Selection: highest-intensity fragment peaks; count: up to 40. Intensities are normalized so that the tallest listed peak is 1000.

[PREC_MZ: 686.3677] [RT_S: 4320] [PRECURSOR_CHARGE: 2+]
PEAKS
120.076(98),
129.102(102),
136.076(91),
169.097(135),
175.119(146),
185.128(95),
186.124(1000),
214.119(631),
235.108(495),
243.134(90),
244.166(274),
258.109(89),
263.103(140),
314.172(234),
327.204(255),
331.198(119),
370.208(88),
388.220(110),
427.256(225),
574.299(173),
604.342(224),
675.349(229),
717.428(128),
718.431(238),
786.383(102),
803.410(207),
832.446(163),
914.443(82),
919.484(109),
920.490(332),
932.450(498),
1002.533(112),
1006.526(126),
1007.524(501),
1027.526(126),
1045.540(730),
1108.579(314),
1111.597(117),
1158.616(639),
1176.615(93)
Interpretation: NVILEQTWGSPK (0.99)
Elemental formula: C62H98N16O19; Calculated monoisotopic mass: 1370.7194 Da; Precursor error: +1.0 ppm; Backbone bonds with an ion: 9 of 11; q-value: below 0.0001; Protein: Heat shock protein 60 (g.30883, A0A1B6F210); Neutral mass: 1370.721 Da
Peak annotations:
y2	244.166
y3	331.198
y4	388.220
y5	574.299
y6	675.349
y7	803.410
y8	932.450
y9	1045.540
y10	1158.616
b2	214.119
b3	327.204
y1-H2O	129.102
y3-NH3	314.172
y4-H2O	370.208
y7-NH3	786.383
y8-H2O	914.443
y9-H2O	1027.526
a2	186.124
internal-LE	243.134
internal-EQ	258.109

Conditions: Experimental condition: organism: Cuerna striata; material: spermatostyles (pooled from several males); extract: SDS-PAGE gel slice, in-gel tryptic digest; fraction: gel slice 2. The protease used was trypsin. The instrument was Orbitrap Fusion Lumos.